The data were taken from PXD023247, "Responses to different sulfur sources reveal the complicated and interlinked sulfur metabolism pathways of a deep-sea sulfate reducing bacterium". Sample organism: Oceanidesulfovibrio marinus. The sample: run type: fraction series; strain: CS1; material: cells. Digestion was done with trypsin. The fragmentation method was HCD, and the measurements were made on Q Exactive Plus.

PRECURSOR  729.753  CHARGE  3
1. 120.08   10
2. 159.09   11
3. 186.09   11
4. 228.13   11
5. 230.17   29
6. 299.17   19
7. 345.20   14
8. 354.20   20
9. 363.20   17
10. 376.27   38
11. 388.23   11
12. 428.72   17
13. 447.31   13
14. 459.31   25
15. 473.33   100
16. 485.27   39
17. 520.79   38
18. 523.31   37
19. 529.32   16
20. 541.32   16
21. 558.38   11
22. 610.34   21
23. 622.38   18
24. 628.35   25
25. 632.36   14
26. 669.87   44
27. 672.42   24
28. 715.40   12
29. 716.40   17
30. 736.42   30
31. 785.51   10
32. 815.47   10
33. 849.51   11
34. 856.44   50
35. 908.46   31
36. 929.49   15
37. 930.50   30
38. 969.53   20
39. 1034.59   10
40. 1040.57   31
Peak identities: 376.27 = y1 | 523.31 = y2 | 622.38 = y3 | 736.42 = y4 | 849.51 = y5 | 1034.59 = y7 | 345.20 = b1 | 541.32 = b3 | 628.35 = b4 | 856.44 = b6 | 969.53 = b7 | 1040.57 = b8 | 459.31 = y2-CH4SO | 558.38 = y3-CH4SO | 672.42 = y4-CH4SO | 785.51 = y5-CH4SO | 610.34 = b4-H2O | 299.17 = int AIN | 230.17 = intact tag
Potential peptides: {"[TMT6plex]-DPVSPMLAINALNVM[Oxidation]K[TMT6plex]": "90%"}
PTMs: a TMT 6/10/11-plex tag on the N-terminus, oxidation on M15 and a TMT 6/10/11-plex tag on K16
Elemental formula: C91[13C]8H169N21[15N]2O27S2
Monoisotopic mass: 2186.2209 Da
Share of listed intensity explained: 47%
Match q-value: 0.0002
Protein: Glutamate synthase (DQK91_01375, A0A6P1ZLE9)
Protein positions: 11-26
Observed mass: 2186.237 Da
Residues the ladder does not order: P2-V3, P5-M6, N10-A11